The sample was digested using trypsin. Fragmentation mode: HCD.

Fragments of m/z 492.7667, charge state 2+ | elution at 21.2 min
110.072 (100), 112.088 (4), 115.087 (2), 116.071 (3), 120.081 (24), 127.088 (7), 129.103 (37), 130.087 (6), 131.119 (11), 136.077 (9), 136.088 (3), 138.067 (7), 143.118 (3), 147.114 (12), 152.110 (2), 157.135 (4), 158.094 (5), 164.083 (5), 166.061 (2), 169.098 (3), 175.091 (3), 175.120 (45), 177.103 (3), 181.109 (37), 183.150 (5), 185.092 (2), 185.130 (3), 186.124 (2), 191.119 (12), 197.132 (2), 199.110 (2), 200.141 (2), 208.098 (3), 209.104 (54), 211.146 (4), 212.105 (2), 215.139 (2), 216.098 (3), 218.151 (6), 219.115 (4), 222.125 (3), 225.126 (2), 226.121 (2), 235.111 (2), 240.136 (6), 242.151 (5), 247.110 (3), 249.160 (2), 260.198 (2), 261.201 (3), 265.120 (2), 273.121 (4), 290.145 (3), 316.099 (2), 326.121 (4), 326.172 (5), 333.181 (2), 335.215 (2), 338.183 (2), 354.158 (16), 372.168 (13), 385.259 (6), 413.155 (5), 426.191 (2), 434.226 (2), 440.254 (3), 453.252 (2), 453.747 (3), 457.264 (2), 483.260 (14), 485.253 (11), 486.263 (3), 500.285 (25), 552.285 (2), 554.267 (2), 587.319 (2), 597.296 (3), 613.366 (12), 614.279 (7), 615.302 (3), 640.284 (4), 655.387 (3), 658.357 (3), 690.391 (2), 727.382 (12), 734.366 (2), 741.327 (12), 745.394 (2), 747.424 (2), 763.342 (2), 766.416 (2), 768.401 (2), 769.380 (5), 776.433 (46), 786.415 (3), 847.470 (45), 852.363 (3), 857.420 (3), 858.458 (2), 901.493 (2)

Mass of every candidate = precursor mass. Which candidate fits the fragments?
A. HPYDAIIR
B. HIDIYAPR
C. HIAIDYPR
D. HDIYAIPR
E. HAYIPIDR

Option E.

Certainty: 99%
Fragment matches:
mz,ion
175.120,y1 +R
290.145,y2 +D
500.285,y4 +PI
613.366,y5 +I
776.433,y6 +Y
847.470,y7 +A
209.104,b2 +HA
372.168,b3 +Y
485.253,b4 +I
158.094,y1-NH3
273.121,y2-NH3
483.260,y4-NH3
354.158,b3-H2O
181.109,a2
183.150,internal-IP-CO
211.146,internal-IP
235.111,internal-AY
326.172,internal-PID
110.072,immonium H
112.088,immonium R-NH3
136.077,immonium Y